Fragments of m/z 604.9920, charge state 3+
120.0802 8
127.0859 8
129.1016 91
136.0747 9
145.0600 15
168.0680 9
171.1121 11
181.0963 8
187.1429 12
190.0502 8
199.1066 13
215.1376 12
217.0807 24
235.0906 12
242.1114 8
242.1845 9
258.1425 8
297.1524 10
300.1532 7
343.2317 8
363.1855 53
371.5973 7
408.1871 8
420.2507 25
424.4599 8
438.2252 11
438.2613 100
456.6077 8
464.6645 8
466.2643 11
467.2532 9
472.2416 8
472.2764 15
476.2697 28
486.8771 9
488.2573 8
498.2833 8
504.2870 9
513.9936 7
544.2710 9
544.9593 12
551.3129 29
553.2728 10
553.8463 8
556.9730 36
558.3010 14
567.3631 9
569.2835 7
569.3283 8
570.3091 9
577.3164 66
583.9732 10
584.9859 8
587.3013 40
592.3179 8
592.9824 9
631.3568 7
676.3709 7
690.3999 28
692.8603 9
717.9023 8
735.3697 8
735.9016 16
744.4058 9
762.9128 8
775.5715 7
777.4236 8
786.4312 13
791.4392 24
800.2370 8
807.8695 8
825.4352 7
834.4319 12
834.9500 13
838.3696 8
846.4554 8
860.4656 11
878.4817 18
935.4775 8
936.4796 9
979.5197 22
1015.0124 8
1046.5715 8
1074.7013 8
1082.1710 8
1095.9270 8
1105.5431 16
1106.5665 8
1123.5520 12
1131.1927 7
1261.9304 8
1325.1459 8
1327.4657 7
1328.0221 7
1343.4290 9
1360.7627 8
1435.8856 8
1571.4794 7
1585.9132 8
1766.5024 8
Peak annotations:
136.0747	imm. Y
145.0600	b(2)
217.0807	y(2)-H2O
235.0906	y(2)
242.1114	b(3)
300.1532	internal-PTT
343.2317	internal-TIK
363.1855	y(3)
472.2764	internal-TIKE
476.2697	y(4)
553.2728	b(11)-H2O++
556.9730	y(15)+++
577.3164	y(5)
676.3709	y(12)-H2O++
690.3999	y(6)
735.3697	b(7)
735.9016	y(13)++
777.4236	y(14)-H2O++
786.4312	y(14)++
791.4392	y(7)
834.4319	b(8)
834.9500	y(15)++
860.4656	y(8)-H2O
878.4817	y(8)
935.4775	b(9)
936.4796	b(9) iso1
979.5197	y(9)
1105.5431	b(11)-H2O
1123.5520	b(11)
ID: SGPTTYKVTSTLTIKES
Assignment confidence: 99%
Modifications: none
Molecular formula: C79H133N19O29
Calculated mass: 1811.9517 Da
Error: +1.4 ppm
Share of listed intensity explained: 38%
Backbone bonds with an ion: 12 of 16

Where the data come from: Organism(s): Homo sapiens. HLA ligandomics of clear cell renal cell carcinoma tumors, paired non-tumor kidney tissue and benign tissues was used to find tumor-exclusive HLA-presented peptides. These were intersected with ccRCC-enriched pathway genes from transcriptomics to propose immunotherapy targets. Experimental condition: material: tumor tissue; clinical group: clear cell renal cell carcinoma; extract: HLA class II peptides (Tü39 and L243 immunoprecipitation). The spectra come from peptides that were not subjected to protease digestion. Fragmentation: HCD; instrument: LTQ Orbitrap.